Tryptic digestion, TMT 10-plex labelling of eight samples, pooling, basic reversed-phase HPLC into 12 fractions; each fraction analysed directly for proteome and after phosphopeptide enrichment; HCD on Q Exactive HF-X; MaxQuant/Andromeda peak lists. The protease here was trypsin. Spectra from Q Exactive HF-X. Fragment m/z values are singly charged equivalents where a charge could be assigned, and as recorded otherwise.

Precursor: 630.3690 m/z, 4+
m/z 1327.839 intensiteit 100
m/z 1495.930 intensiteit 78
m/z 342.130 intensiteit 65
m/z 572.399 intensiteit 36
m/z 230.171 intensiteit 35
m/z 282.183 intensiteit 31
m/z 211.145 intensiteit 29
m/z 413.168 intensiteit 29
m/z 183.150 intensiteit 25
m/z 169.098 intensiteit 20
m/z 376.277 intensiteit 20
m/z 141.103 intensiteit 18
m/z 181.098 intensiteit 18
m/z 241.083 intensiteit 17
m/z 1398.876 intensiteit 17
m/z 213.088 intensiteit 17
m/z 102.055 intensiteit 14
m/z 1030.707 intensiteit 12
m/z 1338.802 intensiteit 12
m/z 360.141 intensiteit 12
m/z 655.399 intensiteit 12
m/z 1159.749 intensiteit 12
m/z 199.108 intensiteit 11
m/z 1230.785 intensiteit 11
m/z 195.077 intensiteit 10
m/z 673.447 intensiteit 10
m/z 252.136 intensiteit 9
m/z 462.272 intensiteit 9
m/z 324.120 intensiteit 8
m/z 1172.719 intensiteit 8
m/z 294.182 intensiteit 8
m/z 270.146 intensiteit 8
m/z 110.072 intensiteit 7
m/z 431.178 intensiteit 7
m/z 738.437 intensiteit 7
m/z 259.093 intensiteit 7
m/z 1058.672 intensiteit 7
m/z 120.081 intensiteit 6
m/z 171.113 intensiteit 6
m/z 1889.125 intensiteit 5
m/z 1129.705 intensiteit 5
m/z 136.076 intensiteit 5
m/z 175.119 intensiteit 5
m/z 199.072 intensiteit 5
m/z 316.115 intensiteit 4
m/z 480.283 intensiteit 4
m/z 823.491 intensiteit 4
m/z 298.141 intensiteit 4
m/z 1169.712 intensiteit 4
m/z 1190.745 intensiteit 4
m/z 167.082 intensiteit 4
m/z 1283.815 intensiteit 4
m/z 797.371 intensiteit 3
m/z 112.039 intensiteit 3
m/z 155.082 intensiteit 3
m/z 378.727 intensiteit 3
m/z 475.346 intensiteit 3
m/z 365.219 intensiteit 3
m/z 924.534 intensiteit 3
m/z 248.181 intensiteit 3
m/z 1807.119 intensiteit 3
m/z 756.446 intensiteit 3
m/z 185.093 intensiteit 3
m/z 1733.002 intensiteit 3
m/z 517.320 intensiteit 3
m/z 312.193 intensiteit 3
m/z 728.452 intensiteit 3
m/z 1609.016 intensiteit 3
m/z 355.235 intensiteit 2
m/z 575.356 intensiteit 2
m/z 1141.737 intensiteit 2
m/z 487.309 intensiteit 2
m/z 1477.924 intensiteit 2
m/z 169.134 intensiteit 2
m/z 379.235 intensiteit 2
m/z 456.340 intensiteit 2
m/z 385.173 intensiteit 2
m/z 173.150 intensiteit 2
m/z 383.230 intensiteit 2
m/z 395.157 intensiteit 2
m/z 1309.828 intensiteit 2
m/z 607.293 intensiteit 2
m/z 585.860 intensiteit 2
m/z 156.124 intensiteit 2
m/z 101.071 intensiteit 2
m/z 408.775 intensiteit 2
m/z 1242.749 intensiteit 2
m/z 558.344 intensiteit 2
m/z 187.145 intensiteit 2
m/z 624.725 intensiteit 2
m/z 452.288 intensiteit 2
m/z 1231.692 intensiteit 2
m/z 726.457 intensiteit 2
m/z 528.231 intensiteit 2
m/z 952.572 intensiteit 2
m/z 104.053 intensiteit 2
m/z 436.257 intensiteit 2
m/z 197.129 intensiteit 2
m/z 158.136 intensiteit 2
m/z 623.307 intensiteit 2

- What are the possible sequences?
  [+42.0106]-SETAPLAPTIPAPAEK[+229.1629]TPVK[+229.1629] (0.99)

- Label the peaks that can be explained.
  376.277: y(1), 475.346: y(2), 572.399: y(3), 673.447: y(4), 1030.707: y(5), 1159.749: y(6), 1230.785: y(7), 1327.839: y(8), 1398.876: y(9), 1495.930: y(10), 1609.016: y(11), 1807.119: y(13), 259.093: b(2), 360.141: b(3), 431.178: b(4), 528.231: b(5), 1141.737: y(6)-H2O, 1309.828: y(8)-H2O, 1477.924: y(10)-H2O, 241.083: b(2)-H2O, 342.130: b(3)-H2O, 413.168: b(4)-H2O, 623.307: b(6)-H2O, 102.055: a(1), 141.103: int AP-CO, 169.098: int AP, 169.134: int PV-CO, 171.113: int PT-CO, 181.098: int PT-H2O, 183.150: int PL-CO, 197.129: int PV, 199.108: int PT, 211.145: int PL, 252.136: int TAP-H2O, 270.146: int TAP, 282.183: int APL, 294.182: int PTI-H2O, 298.141: int PAE, 312.193: int PTI, 379.235: int PLAP, 383.230: int TAPL, 480.283: int PLAPT, 487.309: int EK[+229.1629], 558.344: int AEK[+229.1629], 655.399: int PAEK[+229.1629], 756.446: int PAEK[+229.1629]T, 823.491: int PAPAEK[+229.1629], 230.171: cleaved tag

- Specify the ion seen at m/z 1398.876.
  m/z 1398.876 is labelled y(9), which refers to the last 9 residues (APAEKTPVK), charge 1+.